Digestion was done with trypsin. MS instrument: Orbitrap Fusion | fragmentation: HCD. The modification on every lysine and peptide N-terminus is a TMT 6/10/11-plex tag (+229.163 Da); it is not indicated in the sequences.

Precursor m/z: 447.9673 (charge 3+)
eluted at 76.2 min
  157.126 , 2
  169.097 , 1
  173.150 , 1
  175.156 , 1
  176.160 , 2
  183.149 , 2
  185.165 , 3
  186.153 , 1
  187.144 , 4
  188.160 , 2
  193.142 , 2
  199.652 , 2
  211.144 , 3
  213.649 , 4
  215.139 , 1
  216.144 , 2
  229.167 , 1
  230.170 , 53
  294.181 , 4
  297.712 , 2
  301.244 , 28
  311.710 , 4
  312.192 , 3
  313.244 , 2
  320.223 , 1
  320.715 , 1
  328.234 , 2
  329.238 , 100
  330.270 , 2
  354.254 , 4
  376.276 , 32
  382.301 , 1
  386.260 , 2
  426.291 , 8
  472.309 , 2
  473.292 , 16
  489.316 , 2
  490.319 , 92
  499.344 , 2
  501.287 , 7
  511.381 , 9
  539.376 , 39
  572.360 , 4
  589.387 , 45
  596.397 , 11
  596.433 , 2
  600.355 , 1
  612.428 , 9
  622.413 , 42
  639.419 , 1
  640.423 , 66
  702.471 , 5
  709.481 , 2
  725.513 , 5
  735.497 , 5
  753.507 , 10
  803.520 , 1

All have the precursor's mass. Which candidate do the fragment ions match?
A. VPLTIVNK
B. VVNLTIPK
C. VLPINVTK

A
The number of matched b and y ions is 10 for A, 2 for B and 4 for C.

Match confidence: firm
Fragment annotation:
329.238: b1
490.319: y2
640.423: b4
230.170: tag ion
589.387: y3
622.413: b4-18
539.376: b3
376.276: y1
301.244: a1
473.292: y2-17
753.507: b5
511.381: a3
612.428: a4
426.291: b2
702.471: y4
735.497: b5-18
725.513: a5
187.144: internal LT-28
294.181: internal PLT-18
572.360: y3-17
312.192: internal PLT
211.144: internal PL
183.149: internal PL-28
472.309: y2-18
803.520: y5
215.139: internal LT